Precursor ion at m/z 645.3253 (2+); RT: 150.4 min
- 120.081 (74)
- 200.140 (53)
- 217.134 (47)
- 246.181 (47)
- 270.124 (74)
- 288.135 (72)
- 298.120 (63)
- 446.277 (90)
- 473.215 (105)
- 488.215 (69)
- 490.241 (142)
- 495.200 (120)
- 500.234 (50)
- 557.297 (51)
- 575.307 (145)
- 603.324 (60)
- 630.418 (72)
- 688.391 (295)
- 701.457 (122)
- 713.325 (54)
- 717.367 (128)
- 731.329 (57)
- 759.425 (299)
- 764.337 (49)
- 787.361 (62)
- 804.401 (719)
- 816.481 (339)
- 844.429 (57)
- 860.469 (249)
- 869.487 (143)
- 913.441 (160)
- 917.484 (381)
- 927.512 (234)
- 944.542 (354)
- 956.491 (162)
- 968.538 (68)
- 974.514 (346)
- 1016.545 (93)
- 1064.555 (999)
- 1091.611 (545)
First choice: EWNTALEDALK (confident, 99%)
PTMs: none
Monoisotopic mass: 1288.6299 Da
Mass error: +4.7 ppm
Share of listed intensity explained: 25%
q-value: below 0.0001
Taxon: Toxoplasma gondii
Order not shown by the fragments: E1-W2, E7-K11
Peaks accounted for: y9 at 974.514 | y7 at 759.425 | y6 at 688.391 | y8 at 860.469 | y9-H2O at 956.491 | y5 at 575.307 | WNTA internal at 473.215 | a2 at 288.135 | b2-H2O at 298.120 | y5-H2O at 557.297
Looks chimeric with: TPFQDAALSIVK, 2+, precursor 645.36. Ions: y2 at 246.181 | y6 at 630.418 | y7 at 701.457 | y8 at 816.481 | y9 at 944.542 | y10 at 1091.611

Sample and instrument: The study covers Homo sapiens and Toxoplasma gondii RH. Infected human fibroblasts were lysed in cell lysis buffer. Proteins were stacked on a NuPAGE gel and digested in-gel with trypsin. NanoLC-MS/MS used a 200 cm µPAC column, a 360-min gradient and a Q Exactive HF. Experimental condition: strain: RH AP2XII-1 mAID / AP2XI-2 mAID; material: infected human foreskin fibroblast cells; genotype: AP2XII-1 and AP2XI-2 conditional double knockdown (auxin-inducible degron); treatment: indole-3-acetic acid (AP2 depletion); time: 48 h; medium: DMEM with 10% fetal bovine serum. The enzyme used for digestion was trypsin. Acquisition was done on Q Exactive HF.